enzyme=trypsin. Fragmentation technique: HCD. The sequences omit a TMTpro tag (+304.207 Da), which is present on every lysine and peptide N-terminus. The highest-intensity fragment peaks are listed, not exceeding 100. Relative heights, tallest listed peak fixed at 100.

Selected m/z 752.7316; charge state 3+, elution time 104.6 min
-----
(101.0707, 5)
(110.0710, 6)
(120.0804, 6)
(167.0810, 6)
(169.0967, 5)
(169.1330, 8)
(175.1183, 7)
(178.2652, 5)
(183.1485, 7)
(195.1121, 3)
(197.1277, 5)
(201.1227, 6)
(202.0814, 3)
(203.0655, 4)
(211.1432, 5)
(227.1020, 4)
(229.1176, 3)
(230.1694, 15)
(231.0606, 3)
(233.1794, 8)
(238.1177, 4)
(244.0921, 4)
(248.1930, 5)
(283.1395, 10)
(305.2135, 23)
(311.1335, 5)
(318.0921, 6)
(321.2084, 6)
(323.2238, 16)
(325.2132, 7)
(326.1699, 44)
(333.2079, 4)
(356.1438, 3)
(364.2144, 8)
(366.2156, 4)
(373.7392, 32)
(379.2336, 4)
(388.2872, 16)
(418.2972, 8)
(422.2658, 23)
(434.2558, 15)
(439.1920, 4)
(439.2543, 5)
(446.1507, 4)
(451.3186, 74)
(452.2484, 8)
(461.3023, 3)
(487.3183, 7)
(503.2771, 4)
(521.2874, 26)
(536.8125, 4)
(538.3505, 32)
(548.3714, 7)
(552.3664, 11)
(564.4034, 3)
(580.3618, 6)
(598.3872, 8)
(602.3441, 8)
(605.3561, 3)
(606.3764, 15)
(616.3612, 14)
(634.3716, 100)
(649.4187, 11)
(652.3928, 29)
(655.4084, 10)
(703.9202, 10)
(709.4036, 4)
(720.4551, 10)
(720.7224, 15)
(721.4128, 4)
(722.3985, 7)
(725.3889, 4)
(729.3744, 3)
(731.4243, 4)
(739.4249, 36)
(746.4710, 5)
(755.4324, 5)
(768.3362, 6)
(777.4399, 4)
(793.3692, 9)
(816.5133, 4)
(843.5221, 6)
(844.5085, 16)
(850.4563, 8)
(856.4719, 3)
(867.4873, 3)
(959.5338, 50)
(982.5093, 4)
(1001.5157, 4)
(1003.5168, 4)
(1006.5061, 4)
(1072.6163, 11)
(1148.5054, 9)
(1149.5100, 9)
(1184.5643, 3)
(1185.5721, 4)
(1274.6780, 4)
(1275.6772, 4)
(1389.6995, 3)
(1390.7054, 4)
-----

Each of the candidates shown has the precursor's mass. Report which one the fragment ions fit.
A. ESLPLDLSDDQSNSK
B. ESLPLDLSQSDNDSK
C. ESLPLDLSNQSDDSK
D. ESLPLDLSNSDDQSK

Choose A, ESLPLDLSDDQSNSK. For the b and y ions, the match counts are 16 for A, 10 for B, 10 for C and 10 for D.

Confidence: high
Fragment assignments: 451.3186 is y1 +K, 538.3505 is y2 +S, 652.3928 is y3 +N, 739.4249 is y4 +S, 867.4873 is y5 +Q, 982.5093 is y6 +D, 1184.5643 is y8 +SD, 434.2558 is b1 +E, 521.2874 is b2 +S, 634.3716 is b3 +L, 731.4243 is b4 +P, 844.5085 is b5 +L, 959.5338 is b6 +D, 1072.6163 is b7 +L, 1274.6780 is b9 +SD, 1389.6995 is b10 +D, 721.4128 is y4-18, 722.3985 is y4-17, 850.4563 is y5-17, 503.2771 is b2-18, 616.3612 is b3-18, 606.3764 is a3, 816.5133 is a5, 183.1485 is LP-28 internal, 201.1227 is SL internal, 202.0814 is SN internal, 203.0655 is SD internal, 211.1432 is LP internal, 229.1176 is LD internal, 231.0606 is DD internal, 244.0921 is DQ internal, 318.0921 is SDD internal, 326.1699 is PLD internal, 439.2543 is LPLD internal, 446.1507 is SDDQ internal, 101.0707 is Q immonium, 305.2135 is intact tag, 1185.5721 is y8 M+1, 1275.6772 is b9 M+1, 1390.7054 is b10 M+1